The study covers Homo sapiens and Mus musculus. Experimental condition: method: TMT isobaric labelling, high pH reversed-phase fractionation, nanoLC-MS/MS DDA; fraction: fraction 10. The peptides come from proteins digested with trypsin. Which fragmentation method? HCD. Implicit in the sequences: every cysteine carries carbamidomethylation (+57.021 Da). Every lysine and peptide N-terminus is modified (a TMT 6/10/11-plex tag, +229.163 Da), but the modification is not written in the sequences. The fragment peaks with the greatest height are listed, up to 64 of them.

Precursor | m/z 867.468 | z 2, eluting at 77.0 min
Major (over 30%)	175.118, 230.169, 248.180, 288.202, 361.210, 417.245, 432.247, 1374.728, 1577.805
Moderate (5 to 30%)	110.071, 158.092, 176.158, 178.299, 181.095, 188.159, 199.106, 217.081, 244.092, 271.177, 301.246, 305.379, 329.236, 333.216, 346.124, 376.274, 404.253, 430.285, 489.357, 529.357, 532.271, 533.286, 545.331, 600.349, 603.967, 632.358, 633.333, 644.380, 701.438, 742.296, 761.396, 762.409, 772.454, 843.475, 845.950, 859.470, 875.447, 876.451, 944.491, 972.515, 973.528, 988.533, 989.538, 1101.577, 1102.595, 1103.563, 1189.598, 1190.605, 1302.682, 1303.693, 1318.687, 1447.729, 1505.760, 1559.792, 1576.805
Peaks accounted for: y1 (175.118); y2 (288.202); y3 (417.245); y4 (532.271); y9 (973.528); y11 (1189.598); y12 (1302.682); b1 (361.210); b2 (432.247); b3 (545.331); b4 (632.358); b5 (761.396); b7 (875.447); b8 (988.533); y1-17 (158.092); y2-17 (271.177); a1 (333.216); a2 (404.253); internal SE (217.081); internal EGG (244.092); internal TDE (346.124); cleaved tag (230.169); b7 isotope (876.451)
Match: MAISEGGLLTDEIR
Chance of being right: 0.99
Monoisotopic mass: 1732.9232 Da; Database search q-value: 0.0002; Observed mass: 1732.921 Da